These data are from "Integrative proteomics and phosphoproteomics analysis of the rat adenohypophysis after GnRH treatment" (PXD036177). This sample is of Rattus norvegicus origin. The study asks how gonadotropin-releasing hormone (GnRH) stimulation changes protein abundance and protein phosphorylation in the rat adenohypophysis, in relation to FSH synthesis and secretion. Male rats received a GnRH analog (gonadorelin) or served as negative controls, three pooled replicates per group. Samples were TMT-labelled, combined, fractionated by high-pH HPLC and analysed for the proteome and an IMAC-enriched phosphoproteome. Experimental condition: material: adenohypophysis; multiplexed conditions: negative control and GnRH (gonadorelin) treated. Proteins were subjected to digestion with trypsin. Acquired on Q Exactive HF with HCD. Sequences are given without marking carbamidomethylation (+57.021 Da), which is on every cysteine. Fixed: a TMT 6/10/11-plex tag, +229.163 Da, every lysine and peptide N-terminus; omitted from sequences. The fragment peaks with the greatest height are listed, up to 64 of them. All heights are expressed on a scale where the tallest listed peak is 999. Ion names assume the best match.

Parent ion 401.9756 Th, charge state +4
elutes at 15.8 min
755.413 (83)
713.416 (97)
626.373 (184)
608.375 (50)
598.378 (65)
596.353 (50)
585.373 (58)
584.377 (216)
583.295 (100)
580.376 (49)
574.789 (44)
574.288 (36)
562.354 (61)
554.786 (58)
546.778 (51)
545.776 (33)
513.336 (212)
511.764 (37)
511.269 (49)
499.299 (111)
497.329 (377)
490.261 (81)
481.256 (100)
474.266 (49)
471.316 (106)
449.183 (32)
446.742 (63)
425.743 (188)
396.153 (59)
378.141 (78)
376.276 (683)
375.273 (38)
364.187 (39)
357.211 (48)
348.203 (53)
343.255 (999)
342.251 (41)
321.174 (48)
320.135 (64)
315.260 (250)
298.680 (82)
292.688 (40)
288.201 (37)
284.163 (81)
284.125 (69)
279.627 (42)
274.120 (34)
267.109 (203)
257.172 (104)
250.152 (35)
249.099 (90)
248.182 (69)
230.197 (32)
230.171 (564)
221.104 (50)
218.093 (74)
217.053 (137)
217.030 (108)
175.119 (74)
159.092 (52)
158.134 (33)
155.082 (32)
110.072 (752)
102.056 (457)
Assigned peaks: [(102.056, "imm. E"), (110.072, "imm. H"), (155.082, "internal-PG"), (230.171, "cleaved tag"), (249.099, "internal-EH-H2O"), (257.172, "y2²⁺"), (267.109, "internal-EH"), (284.125, "internal-PGE"), (284.163, "y5³⁺"), (292.688, "y3²⁺"), (315.260, "a1"), (343.255, "b1"), (348.203, "y4-H2O²⁺"), (357.211, "y4²⁺"), (376.276, "y1"), (378.141, "internal-EEH-H2O"), (396.153, "internal-EEH"), (425.743, "y5²⁺"), (446.742, "b6²⁺"), (481.256, "y6-H2O²⁺"), (490.261, "y6²⁺"), (497.329, "b3"), (511.269, "b7²⁺"), (513.336, "y2"), (545.776, "y7-H2O²⁺"), (546.778, "b8²⁺"), (554.786, "y7²⁺"), (574.288, "y8-H2O²⁺"), (574.789, "y8-NH3²⁺"), (583.295, "y8²⁺"), (584.377, "y3"), (598.378, "a4"), (626.373, "b4"), (713.416, "y4"), (755.413, "b5")]
Top hit: IPGEEHEAHK, 99%
Modifications: only the fixed ones; Molecular formula: C65[13C]8H115N17[15N]2O21; Monoisotopic mass: 1603.8724 Da; Error: +0.6 ppm; Intensity explained: 80%; Bond coverage: 9 of 9; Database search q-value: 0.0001; Protein match: Transcriptional regulator ATRX (Atrx, A0A8I6GFB1); Neutral mass: 1603.873 Da; Residues whose order the peaks leave open: none